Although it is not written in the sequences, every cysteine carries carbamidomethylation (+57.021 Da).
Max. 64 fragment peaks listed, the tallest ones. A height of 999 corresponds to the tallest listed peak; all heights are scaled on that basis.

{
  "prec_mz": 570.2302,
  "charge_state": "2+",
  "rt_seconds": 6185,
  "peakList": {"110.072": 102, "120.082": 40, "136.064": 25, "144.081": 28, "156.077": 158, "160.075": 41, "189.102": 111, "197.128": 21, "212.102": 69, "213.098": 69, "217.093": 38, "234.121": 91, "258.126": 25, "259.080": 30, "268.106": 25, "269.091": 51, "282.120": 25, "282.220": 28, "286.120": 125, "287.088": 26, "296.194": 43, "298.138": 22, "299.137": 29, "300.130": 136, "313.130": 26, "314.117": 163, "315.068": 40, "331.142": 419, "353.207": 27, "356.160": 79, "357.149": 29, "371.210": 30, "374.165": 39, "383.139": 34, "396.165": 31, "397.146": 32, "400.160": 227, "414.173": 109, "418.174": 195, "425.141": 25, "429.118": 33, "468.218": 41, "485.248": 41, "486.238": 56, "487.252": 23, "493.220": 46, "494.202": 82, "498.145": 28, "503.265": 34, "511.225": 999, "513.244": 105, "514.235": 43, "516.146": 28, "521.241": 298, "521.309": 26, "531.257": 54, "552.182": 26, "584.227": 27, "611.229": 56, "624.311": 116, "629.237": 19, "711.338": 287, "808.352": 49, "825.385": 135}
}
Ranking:
1) S(ph)FNSRSSM(ox)K (confidence 99%)
Modifications: phosphorylation on S1 and oxidation on M8
Formula: C42H71N14O19PS
Monoisotopic mass: 1138.4478 Da
Share of listed intensity explained: 31%
Cleavages seen: 4 of 8
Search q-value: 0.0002
Residues the ladder does not order: S1-F2, S6-K9
Marked peaks:
imm F 120.08
b2-H3PO4 217.09
b3-H3PO4 331.14
b4-H3PO4 418.17
b3 429.12
y4 468.22
b4-H2O 498.15
b4 516.15
p-H3PO4 2+ 521.24
y5 624.31
y6 711.34
y7-NH3 808.35
y7 825.39

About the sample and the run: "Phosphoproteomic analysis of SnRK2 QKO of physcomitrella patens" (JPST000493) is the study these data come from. Conditions of this sample: organism: Physcomitrella patens. Digestion enzyme: trypsin. Acquisition instrument: TripleTOF 5600.